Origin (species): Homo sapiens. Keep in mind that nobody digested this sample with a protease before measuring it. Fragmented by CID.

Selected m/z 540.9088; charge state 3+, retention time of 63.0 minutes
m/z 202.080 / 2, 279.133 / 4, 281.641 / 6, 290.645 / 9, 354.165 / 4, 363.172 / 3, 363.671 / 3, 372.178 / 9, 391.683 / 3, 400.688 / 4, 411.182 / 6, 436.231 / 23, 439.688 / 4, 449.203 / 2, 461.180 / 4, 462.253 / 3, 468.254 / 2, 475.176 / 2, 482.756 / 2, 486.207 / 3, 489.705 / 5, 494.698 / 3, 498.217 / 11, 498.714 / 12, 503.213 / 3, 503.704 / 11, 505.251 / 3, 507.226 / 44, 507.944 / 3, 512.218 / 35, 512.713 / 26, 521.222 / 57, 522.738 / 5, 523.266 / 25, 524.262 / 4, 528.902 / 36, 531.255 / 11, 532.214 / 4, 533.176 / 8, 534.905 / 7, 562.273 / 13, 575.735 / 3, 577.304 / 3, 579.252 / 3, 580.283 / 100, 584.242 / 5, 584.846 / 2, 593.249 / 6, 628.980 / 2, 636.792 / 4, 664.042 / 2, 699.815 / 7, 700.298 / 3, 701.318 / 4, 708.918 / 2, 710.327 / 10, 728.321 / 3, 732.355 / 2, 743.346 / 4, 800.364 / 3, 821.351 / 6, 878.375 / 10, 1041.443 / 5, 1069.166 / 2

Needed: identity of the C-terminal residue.
F = phenylalanine.

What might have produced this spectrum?
SNFRGGSDGYGSGRGF - 99%

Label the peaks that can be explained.
b2 at 202.08; b5^2 at 281.64; y6^2 at 290.65; y7-H2O^2 at 363.17; y7^2 at 372.18; y8-H2O^2 at 391.68; y8^2 at 400.69; b8^2 at 411.18; y4 at 436.23; b9^2 at 439.69; b4 at 505.25; b10-H2O^2 at 512.22; b10-NH3^2 at 512.71; b10^2 at 521.22; y5 at 523.27; prec-H2O^3 at 534.91; b5 at 562.27; y6 at 580.28; b12-H2O^2 at 584.24; b12^2 at 593.25; y13^2 at 636.79; b14^2 at 699.82; y14-H2O^2 at 701.32; y14^2 at 710.33; b15^2 at 728.32; y7 at 743.35; y8 at 800.36; b8 at 821.35; b9 at 878.38; b10 at 1041.44

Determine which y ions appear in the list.
y4, y5, y6, y7, y8, y13 and y14.

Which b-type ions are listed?
b2, b4, b5, b8, b9, b10, b12, b14 and b15.

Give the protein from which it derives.
Heterogeneous nuclear ribonucleoproteins A2/B1 (HNRNPA2B1, P22626), residues 225 to 240.